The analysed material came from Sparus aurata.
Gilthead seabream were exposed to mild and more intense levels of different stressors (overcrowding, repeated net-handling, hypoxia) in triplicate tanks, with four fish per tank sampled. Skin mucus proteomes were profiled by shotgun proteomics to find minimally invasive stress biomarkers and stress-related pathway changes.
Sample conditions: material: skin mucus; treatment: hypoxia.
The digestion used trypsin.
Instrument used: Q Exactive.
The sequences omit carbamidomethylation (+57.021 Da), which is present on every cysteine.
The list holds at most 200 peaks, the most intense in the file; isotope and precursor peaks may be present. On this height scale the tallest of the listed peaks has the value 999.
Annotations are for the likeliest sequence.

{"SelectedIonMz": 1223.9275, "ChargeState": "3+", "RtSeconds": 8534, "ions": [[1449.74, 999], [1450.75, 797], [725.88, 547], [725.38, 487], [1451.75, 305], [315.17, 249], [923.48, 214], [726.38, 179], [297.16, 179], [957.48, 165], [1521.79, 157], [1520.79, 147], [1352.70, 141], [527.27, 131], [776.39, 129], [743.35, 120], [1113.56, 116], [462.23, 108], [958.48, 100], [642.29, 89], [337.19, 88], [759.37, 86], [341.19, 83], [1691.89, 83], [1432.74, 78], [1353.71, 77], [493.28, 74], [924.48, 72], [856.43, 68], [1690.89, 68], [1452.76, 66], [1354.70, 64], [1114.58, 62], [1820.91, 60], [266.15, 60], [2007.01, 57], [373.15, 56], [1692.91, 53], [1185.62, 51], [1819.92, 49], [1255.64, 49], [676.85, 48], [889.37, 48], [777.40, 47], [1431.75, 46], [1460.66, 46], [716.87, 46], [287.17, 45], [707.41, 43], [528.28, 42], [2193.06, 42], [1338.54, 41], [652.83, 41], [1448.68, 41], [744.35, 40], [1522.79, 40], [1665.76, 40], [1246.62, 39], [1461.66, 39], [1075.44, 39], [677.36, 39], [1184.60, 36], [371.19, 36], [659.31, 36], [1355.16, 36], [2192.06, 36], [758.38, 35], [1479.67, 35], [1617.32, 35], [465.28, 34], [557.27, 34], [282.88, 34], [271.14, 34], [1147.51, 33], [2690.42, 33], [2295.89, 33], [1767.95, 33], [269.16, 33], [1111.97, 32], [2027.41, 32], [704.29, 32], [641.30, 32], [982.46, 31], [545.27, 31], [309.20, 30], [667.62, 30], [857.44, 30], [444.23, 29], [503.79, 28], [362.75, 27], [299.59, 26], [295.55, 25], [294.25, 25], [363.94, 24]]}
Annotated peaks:
  341.19 y3 +HGK
  527.27 y4 +W
  642.29 y5 +D
  743.35 y6 +T
  856.43 y7 +L
  957.48 y8 +T
  1113.56 y10 +GV
  1184.60 y11 +A
  1255.64 y12 +A
  1352.70 y13 +P
  676.85 y13²⁺
  1449.74 y14 +P
  725.38 y14²⁺
  1520.79 y15 +A
  1690.89 y17 +GL
  1819.92 y18 +E
  315.17 b3 +NTV
  462.23 b4 +F
  776.39 b7 +TNV
  1431.75 y14-H2O
  297.16 b3-H2O
  444.23 b4-H2O
  545.27 b5-H2O
  659.31 b6-H2O
  758.38 b7-H2O
  759.37 b7-NH3
  1460.66 b15-H2O
  287.17 a3
  266.15 internal-APP
  271.14 internal-NVG
  337.19 internal-APPA
  371.19 internal-EGLA
  373.15 internal-WEG
  493.28 internal-PPAAGV
  528.28 y4 isotope
  677.36 y13²⁺ isotope
  725.88 y14²⁺ isotope
  726.38 y14²⁺ 2nd isotope
  744.35 y6 isotope
  777.40 b7 isotope
  857.44 y7 isotope
  958.48 y8 isotope
  1114.58 y10 isotope
  1185.62 y11 isotope
  1353.71 y13 isotope
  1354.70 y13 2nd isotope
  1432.74 y14-H2O isotope
  1450.75 y14 isotope
  1451.75 y14 2nd isotope
  1452.76 y14 3rd isotope
  1461.66 b15-H2O isotope
  1521.79 y15 isotope
  1522.79 y15 2nd isotope
  1691.89 y17 isotope
  1820.91 y18 isotope
Plausible peptides: {"NTVFTNVGETSDGGVWWEGLAPPAAGVTLTDWHGK": 0.99}
Neutral mass: 3668.761 Da | Order taken from the database: N1-V3, T5-V7, G8-W17, G19-L20, G26-V27, H33-K35